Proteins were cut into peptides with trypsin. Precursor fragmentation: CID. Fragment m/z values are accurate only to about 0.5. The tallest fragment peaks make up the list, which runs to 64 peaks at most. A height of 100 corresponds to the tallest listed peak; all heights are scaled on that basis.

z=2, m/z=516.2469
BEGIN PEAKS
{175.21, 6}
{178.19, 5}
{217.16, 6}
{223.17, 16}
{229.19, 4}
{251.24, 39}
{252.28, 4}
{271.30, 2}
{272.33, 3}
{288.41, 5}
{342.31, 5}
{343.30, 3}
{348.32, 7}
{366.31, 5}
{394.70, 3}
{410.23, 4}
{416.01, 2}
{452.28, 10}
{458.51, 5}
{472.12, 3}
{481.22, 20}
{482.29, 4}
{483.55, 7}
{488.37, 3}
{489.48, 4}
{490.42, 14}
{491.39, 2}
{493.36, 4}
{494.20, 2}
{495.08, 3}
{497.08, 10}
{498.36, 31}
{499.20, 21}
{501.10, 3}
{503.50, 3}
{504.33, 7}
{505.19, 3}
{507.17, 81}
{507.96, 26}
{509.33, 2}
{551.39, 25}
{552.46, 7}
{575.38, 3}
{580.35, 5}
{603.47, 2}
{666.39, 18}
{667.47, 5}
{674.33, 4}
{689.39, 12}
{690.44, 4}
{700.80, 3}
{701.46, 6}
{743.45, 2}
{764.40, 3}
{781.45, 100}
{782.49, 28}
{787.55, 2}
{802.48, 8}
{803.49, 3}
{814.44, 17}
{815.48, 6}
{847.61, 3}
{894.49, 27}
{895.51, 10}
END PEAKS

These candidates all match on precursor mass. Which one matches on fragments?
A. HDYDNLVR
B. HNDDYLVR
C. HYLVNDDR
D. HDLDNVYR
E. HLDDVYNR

E: HLDDVYNR.

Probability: 99%
Fragment assignments:
175.21,y1 +R
452.28,y3 +YN
551.39,y4 +V
666.39,y5 +D
781.45,y6 +D
894.49,y7 +L
251.24,b2 +HL
366.31,b3 +D
481.22,b4 +D
580.35,b5 +V
743.45,b6 +Y
271.30,y2-H2O
764.40,y6-NH3
348.32,b3-H2O
223.17,a2
507.17,parent-H2O^2
482.29,b4 M+1
552.46,y4 M+1
667.47,y5 M+1
782.49,y6 M+1
895.51,y7 M+1